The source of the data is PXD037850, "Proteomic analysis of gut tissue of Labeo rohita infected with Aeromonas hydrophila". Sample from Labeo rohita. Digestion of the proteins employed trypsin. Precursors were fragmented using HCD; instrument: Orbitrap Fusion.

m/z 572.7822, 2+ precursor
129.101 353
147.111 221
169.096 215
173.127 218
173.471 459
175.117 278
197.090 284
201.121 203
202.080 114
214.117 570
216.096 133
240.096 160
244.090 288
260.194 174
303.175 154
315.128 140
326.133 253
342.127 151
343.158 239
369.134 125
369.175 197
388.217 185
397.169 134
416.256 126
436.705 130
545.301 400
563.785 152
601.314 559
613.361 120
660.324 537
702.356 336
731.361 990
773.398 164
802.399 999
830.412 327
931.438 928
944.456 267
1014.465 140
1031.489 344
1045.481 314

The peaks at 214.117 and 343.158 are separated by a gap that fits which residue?
The spacing comes out at 129.041. That corresponds to glutamate (E), residue mass 129.043.

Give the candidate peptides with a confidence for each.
{"VNEAADELQR": "near certain"}

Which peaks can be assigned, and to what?
175.117 is y1 | 303.175 is y2 | 416.256 is y3 | 545.301 is y4 | 660.324 is y5 | 731.361 is y6 | 802.399 is y7 | 931.438 is y8 | 1045.481 is y9 | 214.117 is b2 | 343.158 is b3 | 197.090 is b2-17 | 326.133 is b3-17 | 397.169 is b4-17 | 216.096 is NE-28 internal | 244.090 is NE internal | 315.128 is NEA internal

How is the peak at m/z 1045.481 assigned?
Identity of m/z 1045.481: y9 - the last 9 residues (NEAADELQR), charge 1+.